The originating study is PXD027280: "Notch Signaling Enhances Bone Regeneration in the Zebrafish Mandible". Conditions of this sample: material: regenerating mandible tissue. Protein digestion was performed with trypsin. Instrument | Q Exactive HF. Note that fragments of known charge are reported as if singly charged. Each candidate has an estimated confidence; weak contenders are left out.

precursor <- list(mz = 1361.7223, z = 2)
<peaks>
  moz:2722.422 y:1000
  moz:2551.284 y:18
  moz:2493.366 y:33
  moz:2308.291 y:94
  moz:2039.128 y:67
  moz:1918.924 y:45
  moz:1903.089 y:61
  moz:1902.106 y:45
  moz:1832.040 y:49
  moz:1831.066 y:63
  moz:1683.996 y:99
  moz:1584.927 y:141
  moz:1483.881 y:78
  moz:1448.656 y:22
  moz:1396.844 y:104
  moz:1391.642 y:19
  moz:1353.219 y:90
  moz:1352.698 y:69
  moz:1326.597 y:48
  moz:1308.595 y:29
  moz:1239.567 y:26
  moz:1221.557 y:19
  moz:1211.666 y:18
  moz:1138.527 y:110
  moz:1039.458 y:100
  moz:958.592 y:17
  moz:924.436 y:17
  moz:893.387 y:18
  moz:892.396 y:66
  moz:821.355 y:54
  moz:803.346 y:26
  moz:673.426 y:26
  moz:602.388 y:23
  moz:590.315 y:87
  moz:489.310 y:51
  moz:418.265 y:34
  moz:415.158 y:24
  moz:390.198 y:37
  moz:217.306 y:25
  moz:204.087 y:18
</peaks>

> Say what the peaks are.
b4 (415.158) | y4 (418.265) | y5 (489.310) | y6 (602.388) | y7 (673.426) | b8-18 (803.346) | b8 (821.355) | b9 (892.396) | b18-18^2 (924.436) | y10 (958.592) | b10 (1039.458) | b11 (1138.527) | y24^2 (1211.666) | b12-18 (1221.557) | b12 (1239.567) | b13-18 (1308.595) | b13 (1326.597) | parent-18^2 (1352.698) | parent-17^2 (1353.219) | y14 (1396.844) | y15 (1483.881) | y16 (1584.927) | y17 (1683.996) | y18 (1831.066) | y19 (1902.106) | b19-18 (1918.924) | y20 (2039.128) | y23 (2308.291) | y25 (2493.366)

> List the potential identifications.
NDANPATHAFVTSPEIVTALAIAGTLK
Est. probability: 99%
Other contenders: none close

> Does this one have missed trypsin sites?
None were missed.

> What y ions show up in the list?
y4, y5, y6, y7, y10, y14, y15, y16, y17, y18, y19, y20, y23, y24 and y25.

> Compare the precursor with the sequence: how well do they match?
The mass error is -1.4 ppm, as the calculated m/z is 1361.7241.